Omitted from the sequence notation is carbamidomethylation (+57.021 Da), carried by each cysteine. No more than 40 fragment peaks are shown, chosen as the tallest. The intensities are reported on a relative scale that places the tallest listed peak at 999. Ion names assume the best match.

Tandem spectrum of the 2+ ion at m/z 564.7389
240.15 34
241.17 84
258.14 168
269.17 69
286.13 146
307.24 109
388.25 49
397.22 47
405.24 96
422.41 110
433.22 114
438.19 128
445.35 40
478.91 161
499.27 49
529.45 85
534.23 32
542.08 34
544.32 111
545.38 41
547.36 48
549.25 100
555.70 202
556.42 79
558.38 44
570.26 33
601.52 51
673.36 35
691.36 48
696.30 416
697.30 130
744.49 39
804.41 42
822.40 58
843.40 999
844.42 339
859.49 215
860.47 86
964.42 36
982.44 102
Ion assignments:
| m/z | ion |
|---|---|
| 258.14 | a3 |
| 269.17 | b3-NH3 |
| 286.13 | b3 |
| 307.24 | y2 |
| 405.24 | a4 |
| 422.41 | y6^2 |
| 433.22 | b4 |
| 438.19 | y3 |
| 478.91 | y7^2 |
| 534.23 | a5 |
| 544.32 | b5-H2O |
| 549.25 | y4-H2O |
| 555.70 | parent-H2O^2 |
| 673.36 | b6-H2O |
| 691.36 | b6 |
| 696.30 | y5 |
| 697.30 | y5 isotope |
| 804.41 | b7-H2O |
| 822.40 | b7 |
| 843.40 | y6 |
| 844.42 | y6 isotope |
| 964.42 | b8-H2O |
| 982.44 | b8 |
Proposed sequence: N(deam)GIFEEMCK
Assignment confidence: near certain, 98%
Formula: C47H73N11O17S2
Calculated mass: 1127.4627 Da
Explained intensity: 78%
Stretches of unproven order: N1-G2

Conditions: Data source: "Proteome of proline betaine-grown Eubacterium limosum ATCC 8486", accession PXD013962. Species sampled: Eubacterium limosum. Sample details: strain: ATCC 8486; material: cells; medium: defined medium with 50 mM proline betaine; treatment: growth substrate proline betaine. Digested with trypsin. Instrument for these spectra: Orbitrap Fusion. Low-resolution MS/MS; allow 0.5 m/z on fragment masses.